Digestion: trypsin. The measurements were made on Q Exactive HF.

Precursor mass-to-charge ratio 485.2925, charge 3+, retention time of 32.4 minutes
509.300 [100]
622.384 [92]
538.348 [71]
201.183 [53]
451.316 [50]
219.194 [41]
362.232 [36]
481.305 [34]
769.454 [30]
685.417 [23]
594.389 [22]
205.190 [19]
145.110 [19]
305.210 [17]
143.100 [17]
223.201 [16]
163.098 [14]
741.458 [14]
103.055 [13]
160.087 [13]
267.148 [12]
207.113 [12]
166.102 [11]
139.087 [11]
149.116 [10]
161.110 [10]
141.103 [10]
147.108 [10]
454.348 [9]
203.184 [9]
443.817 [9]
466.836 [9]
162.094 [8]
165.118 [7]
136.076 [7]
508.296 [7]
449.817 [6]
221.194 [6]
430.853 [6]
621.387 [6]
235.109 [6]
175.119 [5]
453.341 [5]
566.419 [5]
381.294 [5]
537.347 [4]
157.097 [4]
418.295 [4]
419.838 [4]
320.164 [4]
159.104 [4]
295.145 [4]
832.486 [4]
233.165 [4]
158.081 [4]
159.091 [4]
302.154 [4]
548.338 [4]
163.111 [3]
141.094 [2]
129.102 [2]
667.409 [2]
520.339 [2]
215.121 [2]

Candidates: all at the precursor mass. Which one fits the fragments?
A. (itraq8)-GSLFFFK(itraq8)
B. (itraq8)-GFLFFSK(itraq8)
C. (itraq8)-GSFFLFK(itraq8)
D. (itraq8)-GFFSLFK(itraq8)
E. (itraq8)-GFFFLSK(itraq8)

B fits best. Matched fragment ions of the b and y series: 2 for A, 8 for B, 2 for C, 3 for D and 4 for E.

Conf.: 99%
Fragment ions: internal FS-CO (207.113), internal FS (235.109), internal FF-CO (267.148), internal FF (295.145), whole tag (305.210), b1 (362.232), y1 (451.316), a2 (481.305), b2 (509.300), y2-H2O (520.339), y2 (538.348), a3 (594.389), b3 (622.384), y3-H2O (667.409), y3 (685.417), a4 (741.458), b4 (769.454), y4 (832.486)